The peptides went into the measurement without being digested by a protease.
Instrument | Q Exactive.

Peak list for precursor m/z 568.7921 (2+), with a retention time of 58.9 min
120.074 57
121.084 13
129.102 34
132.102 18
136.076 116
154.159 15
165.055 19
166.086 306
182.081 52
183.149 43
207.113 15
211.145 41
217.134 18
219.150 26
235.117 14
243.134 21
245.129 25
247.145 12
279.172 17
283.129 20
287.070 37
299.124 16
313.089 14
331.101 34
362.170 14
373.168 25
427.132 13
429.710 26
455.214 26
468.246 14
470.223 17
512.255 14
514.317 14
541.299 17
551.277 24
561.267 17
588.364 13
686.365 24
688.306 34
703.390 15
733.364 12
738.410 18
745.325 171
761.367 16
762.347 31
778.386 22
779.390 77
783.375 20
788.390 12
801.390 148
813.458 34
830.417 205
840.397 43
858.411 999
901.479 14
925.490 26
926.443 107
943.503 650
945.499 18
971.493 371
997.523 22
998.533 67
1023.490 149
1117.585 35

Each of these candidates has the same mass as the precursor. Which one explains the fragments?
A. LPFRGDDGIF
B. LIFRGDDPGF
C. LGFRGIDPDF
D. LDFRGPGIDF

A. A count of matched b and y ions gives 12 for A, 4 for B, 4 for C and 5 for D.

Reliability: 99%
Annotated peaks: y1 = 166.086, a2 = 183.149, b2 = 211.145, int(PF-CO) = 217.134, int(PF) = 245.129, y2 = 279.172, b8(2+) = 429.710, y8-NH3(2+) = 455.214, y9(2+) = 512.255, b4 = 514.317, b6 = 686.365, int(PFRGDD) = 688.306, y7-H2O = 761.367, y7-NH3 = 762.347, b7-H2O = 783.375, b7 = 801.390, a8 = 830.417, b8-H2O = 840.397, b8 = 858.411, y8 = 926.443, a9 = 943.503, b9 = 971.493, y9 = 1023.490